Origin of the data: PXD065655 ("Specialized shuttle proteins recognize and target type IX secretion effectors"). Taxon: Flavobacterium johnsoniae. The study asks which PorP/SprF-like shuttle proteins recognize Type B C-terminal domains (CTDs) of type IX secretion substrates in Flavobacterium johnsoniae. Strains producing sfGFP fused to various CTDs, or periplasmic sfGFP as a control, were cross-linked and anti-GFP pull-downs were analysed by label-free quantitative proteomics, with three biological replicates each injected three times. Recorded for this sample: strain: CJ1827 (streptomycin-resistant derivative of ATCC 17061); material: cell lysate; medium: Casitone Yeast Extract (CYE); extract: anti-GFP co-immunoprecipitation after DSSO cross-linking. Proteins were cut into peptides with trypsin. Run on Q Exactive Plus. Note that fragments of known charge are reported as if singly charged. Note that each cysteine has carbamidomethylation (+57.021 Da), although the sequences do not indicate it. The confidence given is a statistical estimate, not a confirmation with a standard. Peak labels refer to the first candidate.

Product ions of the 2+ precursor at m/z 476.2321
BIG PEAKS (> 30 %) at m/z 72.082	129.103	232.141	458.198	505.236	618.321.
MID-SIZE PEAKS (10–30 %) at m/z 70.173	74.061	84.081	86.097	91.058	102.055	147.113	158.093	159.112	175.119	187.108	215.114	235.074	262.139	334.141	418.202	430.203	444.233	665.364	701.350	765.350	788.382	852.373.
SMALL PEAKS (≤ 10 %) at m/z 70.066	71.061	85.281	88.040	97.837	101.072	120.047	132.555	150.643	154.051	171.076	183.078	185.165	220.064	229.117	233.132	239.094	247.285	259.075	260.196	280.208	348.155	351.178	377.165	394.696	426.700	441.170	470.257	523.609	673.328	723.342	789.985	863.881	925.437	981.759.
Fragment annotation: V immonium at 72.082, L/I immonium at 86.097, E immonium at 102.055, y1-NH3 at 158.093, a2 at 159.112, y1 at 175.119, b2 at 187.108, internal SM(ox) at 235.074, b3 at 334.141, internal SM(ox)L at 348.155, y8-CH4SO++ at 394.696, y4 at 418.202, y8++ at 426.700, precursor-CH4SO++ at 444.233, b5-CH4SO at 470.257, y5 at 505.236, y6 at 618.321, y7 at 765.350, y8 at 852.373
Interpretation: VSM(ox)LSGGER
Probability: 0.98
Modifications: oxidation on M3
Formula: C37H66N12O15S
Calculated mass: 950.4491 Da
Error: +0.5 ppm
Cleavages seen: 6 of 8
Protein match: Energy-dependent translational throttle protein EttA (ettA, A0A1M5SNN9)
Residues: 451-459
Taxon: Flavobacterium johnsoniae
Precursor neutral mass: 950.450 Da